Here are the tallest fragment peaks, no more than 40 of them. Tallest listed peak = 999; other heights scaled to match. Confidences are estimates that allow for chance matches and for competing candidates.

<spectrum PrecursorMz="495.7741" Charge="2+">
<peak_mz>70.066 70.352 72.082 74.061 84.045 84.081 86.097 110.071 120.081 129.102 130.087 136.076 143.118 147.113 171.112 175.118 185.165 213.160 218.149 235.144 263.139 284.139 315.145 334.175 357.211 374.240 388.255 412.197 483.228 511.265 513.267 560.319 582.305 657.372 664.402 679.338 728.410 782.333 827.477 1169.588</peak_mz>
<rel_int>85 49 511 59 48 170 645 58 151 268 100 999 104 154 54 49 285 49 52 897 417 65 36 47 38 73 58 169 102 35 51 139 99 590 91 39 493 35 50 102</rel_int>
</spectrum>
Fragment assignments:
- imm. P, 70.07
- imm. V, 72.08
- imm. Q-NH3, 84.05
- imm. K-NH3, 84.08
- y1-H2O, 129.10
- y1-NH3, 130.09
- imm. Y, 136.08
- int VA-CO, 143.12
- y1, 147.11
- int VA, 171.11
- a2, 235.14
- b2, 263.14
- int PW, 284.14
- int WQ, 315.15
- b3, 334.18
- y3-NH3, 357.21
- y3, 374.24
- int PWQ, 412.20
- int PWQV, 511.27
- y4, 560.32
- y5, 657.37
- y6, 728.41
- y7, 827.48
Plausible peptides:
- YVAPWQVK (confidence 0.99)
Chemical formula: C49H71N11O11 | Theoretical neutral mass: 989.5335 Da | Matched intensity: 74% | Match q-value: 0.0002 | Taxon: Flavobacterium johnsoniae | Order not shown by the fragments: Q6-V7

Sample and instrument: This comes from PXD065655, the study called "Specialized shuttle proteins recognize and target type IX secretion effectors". The analysed material came from Flavobacterium johnsoniae. The sample: strain: CJ1827 (streptomycin-resistant derivative of ATCC 17061); material: cell lysate; medium: Casitone Yeast Extract (CYE); extract: anti-GFP co-immunoprecipitation after DSSO cross-linking. The enzyme used for digestion was trypsin. The measurements were made on Q Exactive Plus. Fragment peaks have been charge-reduced to 1+ wherever their charge could be determined.